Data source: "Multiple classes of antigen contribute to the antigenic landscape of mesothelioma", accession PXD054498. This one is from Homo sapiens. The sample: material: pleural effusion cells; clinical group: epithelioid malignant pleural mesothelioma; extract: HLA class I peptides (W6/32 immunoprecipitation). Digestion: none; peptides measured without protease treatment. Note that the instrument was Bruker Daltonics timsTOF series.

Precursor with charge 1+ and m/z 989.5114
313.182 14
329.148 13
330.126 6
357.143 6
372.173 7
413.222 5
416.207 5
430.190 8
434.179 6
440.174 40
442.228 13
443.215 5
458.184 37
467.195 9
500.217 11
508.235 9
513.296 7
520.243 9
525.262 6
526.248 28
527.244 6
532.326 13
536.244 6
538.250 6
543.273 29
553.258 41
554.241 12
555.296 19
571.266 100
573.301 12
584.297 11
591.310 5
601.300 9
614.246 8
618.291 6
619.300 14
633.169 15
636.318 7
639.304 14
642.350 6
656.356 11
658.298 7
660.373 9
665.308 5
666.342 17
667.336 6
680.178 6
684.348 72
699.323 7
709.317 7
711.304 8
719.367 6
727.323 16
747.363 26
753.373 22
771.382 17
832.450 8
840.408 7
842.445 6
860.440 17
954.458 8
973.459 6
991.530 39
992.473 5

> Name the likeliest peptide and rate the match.
1. EEAQLISSL (firm)

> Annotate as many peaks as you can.
ion	m/z
y5	532.33
y6	660.37
b3	330.13
b4	458.18
b5	571.27
b6	684.35
b7	771.38
y8-H2O	842.45
b4-H2O	440.17
b5-H2O	553.26
b5-NH3	554.24
b6-H2O	666.34
b7-H2O	753.37
b8-H2O	840.41
a4	430.19
a5	543.27
a6	656.36
AQL internal	313.18
EAQL internal	442.23
b6-H2O iso1	667.34

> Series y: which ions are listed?
y5 and y6.

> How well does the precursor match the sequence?
The calculated m/z comes out at 989.5150, for an error of -3.6 ppm.